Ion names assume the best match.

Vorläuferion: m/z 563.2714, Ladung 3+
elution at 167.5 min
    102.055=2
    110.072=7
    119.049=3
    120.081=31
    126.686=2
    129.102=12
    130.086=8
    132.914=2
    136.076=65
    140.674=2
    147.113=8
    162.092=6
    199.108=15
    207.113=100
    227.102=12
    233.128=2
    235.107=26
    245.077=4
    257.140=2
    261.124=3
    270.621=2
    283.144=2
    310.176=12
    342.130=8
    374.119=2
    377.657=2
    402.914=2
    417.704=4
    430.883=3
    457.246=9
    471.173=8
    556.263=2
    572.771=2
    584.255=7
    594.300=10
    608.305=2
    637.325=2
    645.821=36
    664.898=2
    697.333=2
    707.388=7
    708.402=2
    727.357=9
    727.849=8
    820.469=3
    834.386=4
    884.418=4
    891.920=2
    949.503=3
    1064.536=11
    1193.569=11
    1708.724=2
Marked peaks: y1+ (147.113), y2+ (310.176), y3+ (457.246), y4+ (594.300), y5+ (707.388), y6+ (820.469), y7+ (949.503), y8+ (1064.536), y9+ (1193.569), y10++ (645.821), y10+++ (430.883), y11++ (727.357), b2+ (235.107), y1-H2O+ (129.102), y1-NH3+ (130.086), a2+ (207.113), internal PE-CO (199.108), internal PE (227.102), internal YP-CO (233.128), internal ED (245.077), internal YP (261.124), internal PED (342.130), internal EDE (374.119), internal PEDE (471.173), internal PEDEI (584.255), immonium E (102.055), immonium H (110.072), immonium F (120.081), immonium Y (136.076)
Likeliest peptide: SFYPEDEILHFYK
Estimated confidence: 0.99
Chemical formula: C82H110N16O23; Calculated mass: 1686.7930 Da; Error: -0.4 ppm; Share of listed intensity explained: 87%; Protein: Occludin (OCLN, Q16625); Position in protein: 45-57; Observed mass: 1686.792 Da

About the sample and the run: In terms of species, the sample is from Homo sapiens. The sample: method: Q Exactive, LC-MS/MS. The experiment used HCD for fragmentation.